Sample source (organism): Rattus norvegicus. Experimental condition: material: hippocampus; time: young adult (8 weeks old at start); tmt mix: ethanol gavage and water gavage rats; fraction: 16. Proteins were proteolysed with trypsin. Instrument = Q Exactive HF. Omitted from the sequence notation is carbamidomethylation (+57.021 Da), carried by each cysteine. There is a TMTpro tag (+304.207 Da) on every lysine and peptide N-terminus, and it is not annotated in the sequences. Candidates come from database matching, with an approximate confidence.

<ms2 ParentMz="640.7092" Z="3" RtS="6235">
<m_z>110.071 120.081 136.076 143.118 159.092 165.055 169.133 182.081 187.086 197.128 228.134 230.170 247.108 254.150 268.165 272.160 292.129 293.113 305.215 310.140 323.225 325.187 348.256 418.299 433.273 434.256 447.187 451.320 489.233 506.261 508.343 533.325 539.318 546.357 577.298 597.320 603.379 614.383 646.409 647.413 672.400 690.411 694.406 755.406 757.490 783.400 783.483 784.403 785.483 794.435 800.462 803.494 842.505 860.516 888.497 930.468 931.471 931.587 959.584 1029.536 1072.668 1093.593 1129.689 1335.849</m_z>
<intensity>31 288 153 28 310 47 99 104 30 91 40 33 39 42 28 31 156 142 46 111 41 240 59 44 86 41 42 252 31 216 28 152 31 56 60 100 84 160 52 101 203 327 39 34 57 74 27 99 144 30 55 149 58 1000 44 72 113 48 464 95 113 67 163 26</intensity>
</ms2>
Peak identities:
- y1, 182.081
- y2, 310.140
- y4, 506.261
- y5, 577.298
- b1, 433.273
- b2, 546.357
- b3, 603.379
- b4, 690.411
- b5, 803.494
- b6, 860.516
- b7, 959.584
- b8, 1072.668
- b9, 1129.689
- y2-18, 292.129
- y2-17, 293.113
- y4-17, 489.233
- b4-18, 672.400
- b5-18, 785.483
- b6-18, 842.505
- a7, 931.587
- int(PV-28), 169.133
- int(PV), 197.128
- int(VQ), 228.134
- int(GIT-18), 254.150
- int(APV), 268.165
- int(GIT), 272.160
- int(PVQ), 325.187
- imm Y, 136.076
- tag ion, 305.215
Potential peptides:
1. QLGSLGVLGITAPVQY [0.99]
Mass error: +0.3 ppm | Backbone bonds with an ion: 13 of 15 | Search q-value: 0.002 | Protein match: Isovaleryl-CoA dehydrogenase, mitochondrial (Ivd, P12007) | Location: 84-99 | Taxon: Rattus norvegicus | Observed mass: 1919.106 Da | Residues whose order the peaks leave open: I10-T11, P13-V14